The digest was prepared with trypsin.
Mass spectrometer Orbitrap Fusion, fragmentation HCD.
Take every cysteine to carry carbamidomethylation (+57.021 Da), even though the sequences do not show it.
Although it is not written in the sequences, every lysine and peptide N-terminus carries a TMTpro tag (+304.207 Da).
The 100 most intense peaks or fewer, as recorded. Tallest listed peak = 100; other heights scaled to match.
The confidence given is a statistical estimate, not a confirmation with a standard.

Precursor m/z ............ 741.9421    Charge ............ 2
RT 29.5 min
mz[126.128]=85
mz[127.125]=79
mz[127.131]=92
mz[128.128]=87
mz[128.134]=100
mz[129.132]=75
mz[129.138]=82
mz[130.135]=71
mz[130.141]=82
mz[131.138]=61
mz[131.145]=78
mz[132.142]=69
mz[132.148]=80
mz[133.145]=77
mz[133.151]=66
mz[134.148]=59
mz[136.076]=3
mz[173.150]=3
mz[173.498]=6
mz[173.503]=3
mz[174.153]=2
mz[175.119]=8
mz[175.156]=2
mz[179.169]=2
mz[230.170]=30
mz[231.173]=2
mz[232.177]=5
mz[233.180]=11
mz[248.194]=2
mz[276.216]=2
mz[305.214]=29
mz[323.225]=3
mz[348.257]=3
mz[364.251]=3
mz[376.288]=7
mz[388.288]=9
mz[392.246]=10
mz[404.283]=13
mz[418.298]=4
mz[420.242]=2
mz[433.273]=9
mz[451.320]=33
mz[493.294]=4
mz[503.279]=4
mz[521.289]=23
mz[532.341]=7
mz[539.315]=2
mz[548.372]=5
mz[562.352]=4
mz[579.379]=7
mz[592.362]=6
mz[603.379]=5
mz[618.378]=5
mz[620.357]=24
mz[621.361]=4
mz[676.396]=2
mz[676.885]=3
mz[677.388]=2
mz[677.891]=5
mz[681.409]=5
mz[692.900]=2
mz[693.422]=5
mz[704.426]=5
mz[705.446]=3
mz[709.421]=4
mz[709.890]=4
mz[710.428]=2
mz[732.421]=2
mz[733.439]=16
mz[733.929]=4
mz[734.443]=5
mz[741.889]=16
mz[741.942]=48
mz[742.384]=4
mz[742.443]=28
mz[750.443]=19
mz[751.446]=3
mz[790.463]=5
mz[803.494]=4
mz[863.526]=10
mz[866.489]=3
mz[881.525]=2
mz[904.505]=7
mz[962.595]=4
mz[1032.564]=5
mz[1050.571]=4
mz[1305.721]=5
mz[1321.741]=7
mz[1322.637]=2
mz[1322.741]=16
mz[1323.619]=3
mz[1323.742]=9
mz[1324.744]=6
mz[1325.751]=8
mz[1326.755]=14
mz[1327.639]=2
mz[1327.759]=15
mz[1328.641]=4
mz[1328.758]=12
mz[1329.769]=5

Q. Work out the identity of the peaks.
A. 451.320 y1 +K, 579.379 y2 +Q, 693.422 y3 +N, 750.443 y4 +G, 863.526 y5 +L, 962.595 y6 +V, 392.246 b1 +S, 521.289 b2 +E, 620.357 b3 +V, 733.439 b4 +L, 790.463 b5 +G, 904.505 b6 +N, 1032.564 b7 +Q, 562.352 y2-NH3, 676.396 y3-NH3, 503.279 b2-H2O, 364.251 a1, 493.294 a2, 592.362 a3, 705.446 a4, 741.942 precursor(2+), 305.214 intact tag, 126.128 reporter ion, 127.125 reporter ion, 127.131 reporter ion, 128.128 reporter ion, 128.134 reporter ion, 129.132 reporter ion, 129.138 reporter ion, 130.135 reporter ion, 130.141 reporter ion, 131.138 reporter ion, 131.145 reporter ion, 132.142 reporter ion, 132.148 reporter ion, 133.145 reporter ion, 133.151 reporter ion, 134.148 reporter ion, 621.361 b3+i, 734.443 b4+i, 742.443 precursor(2+)+i, 751.446 y4+i

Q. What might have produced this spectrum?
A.
* SEVLGNQK (confidence 99%)

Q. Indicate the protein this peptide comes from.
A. Tyrosine-protein kinase (Jak1, A6JRN2), residues 485 to 492.

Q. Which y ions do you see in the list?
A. y1, y2, y3, y4, y5 and y6.